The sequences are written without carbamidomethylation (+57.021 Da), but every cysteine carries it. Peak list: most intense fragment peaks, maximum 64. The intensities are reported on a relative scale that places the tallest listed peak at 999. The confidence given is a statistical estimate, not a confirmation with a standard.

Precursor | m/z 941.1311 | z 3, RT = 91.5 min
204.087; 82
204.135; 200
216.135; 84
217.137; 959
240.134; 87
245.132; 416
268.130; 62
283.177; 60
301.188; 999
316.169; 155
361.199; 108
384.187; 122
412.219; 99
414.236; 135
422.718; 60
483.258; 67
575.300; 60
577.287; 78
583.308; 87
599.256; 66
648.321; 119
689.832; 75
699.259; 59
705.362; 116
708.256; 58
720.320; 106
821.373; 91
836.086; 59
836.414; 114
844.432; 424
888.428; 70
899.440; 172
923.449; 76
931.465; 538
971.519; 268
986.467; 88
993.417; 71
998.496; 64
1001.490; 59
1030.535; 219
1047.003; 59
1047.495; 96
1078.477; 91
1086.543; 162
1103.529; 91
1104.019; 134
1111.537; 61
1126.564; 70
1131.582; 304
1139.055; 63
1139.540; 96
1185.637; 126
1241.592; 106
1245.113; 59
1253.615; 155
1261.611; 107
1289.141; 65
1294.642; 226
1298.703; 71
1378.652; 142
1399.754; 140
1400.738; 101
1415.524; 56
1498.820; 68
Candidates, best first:
1. MIAPTSKFYQYIHDQVGHGAFEPGK | 99%
Formula: C130H189N33O36S | Monoisotopic mass: 2820.3694 Da | Precursor error: +0.7 ppm | Backbone bonds with an ion: 11 of 24 | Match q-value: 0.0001 | Protein: Egg-specific protein (693022, Q17219) | Neutral mass: 2820.371 Da
Identified fragments: 204.14 (y2), 216.14 (internal SK), 217.14 (a2), 245.13 (b2), 283.18 (y3-H2O), 301.19 (y3), 316.17 (b3), 412.22 (y4-H2O), 414.24 (internal PTSK), 575.30 (b10-H2O++), 689.83 (y13++), 705.36 (y7), 899.44 (y9), 998.50 (y10), 1047.00 (y18++), 1126.56 (y11), 1241.59 (y12), 1245.11 (y22-NH3++), 1253.62 (y22++), 1289.14 (y23++), 1378.65 (y13)
Further peaks fit a co-eluting peptide: GSPAAVTLVDPNTNIDLGK [z=2] - 384.19 (b5), 483.26 (b6), 971.52 (y9), 1086.54 (y10), 1298.70 (y12), 1399.75 (y13), 1498.82 (y14)

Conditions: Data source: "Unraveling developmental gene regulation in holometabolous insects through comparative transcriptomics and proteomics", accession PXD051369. The sample material stems from Bombyx mori. Sample conditions: material: whole animal; time: egg, freshly laid (white); stage: egg. Proteolytic enzyme: trypsin. Spectra were recorded on Orbitrap Exploris 480 using HCD fragmentation.